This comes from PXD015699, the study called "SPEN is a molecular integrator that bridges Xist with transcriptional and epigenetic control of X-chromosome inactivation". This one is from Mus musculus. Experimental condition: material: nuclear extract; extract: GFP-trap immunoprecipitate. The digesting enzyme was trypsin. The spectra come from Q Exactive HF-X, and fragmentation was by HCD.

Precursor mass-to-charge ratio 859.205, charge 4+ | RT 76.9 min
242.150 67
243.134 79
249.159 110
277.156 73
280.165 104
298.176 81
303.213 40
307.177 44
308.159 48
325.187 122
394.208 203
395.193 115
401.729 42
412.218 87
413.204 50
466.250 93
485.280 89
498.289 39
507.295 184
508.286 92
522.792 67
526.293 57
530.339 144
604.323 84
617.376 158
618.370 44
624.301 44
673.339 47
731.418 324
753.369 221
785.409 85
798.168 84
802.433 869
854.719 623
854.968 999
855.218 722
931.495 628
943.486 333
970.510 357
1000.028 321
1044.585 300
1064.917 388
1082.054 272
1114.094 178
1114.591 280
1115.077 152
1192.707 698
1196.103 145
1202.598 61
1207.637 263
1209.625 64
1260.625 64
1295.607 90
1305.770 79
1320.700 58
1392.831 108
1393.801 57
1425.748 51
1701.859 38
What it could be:
* LDPSIFESLQKERVEAGDVIYIEANSGAVKR 90%
Modifications: none | Intensity explained: 26% | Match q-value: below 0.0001 | From protein: RuvB-like 1 (Ruvbl1, P60122) | Protein positions: 172-202 | Taxon: Mus musculus
Assigned peaks: [(298.176, "a3"), (303.213, "y2"), (308.159, "b3-H2O"), (395.193, "b4-H2O"), (401.729, "y8++"), (413.204, "b4"), (466.250, "y9++"), (498.289, "a5"), (522.792, "y10++"), (526.293, "b5"), (530.339, "y5"), (604.323, "y11++"), (617.376, "y6"), (731.418, "y7"), (931.495, "y9"), (1044.585, "y10"), (1114.094, "b20++"), (1114.591, "b20++ isotope"), (1207.637, "y11")]